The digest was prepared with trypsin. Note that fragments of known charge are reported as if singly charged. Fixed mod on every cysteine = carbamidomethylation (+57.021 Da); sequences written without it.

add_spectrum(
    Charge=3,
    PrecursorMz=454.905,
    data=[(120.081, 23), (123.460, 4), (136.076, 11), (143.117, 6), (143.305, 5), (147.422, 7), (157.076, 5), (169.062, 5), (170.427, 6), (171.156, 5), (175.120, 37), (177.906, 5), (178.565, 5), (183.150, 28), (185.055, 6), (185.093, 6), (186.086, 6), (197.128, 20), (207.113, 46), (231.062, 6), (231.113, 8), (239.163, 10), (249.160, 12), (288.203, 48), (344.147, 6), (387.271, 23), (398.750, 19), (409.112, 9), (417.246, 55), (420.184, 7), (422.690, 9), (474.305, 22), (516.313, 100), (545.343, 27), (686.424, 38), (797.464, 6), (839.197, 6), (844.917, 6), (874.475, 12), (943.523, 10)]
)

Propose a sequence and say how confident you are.
1) SFGQAGEGLVELR, probability 0.99

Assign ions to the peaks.
y4 at 516.313, y3 at 417.246, y2 at 288.203, a2 at 207.113, y6 at 686.424, y1 at 175.120, immonium F at 120.081, y9 at 943.523, b4 at 420.184, y7-18 at 797.464, int GQ at 186.086

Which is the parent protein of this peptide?
Prohibitin (LOC118273084, A0A2H1WLF0, Spodoptera frugiperda), residues 227 to 239; the same sequence is also encoded elsewhere (other genes: 1).

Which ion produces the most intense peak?
m/z 516.313, ion y4, the last 4 residues (VELR), charge 1+.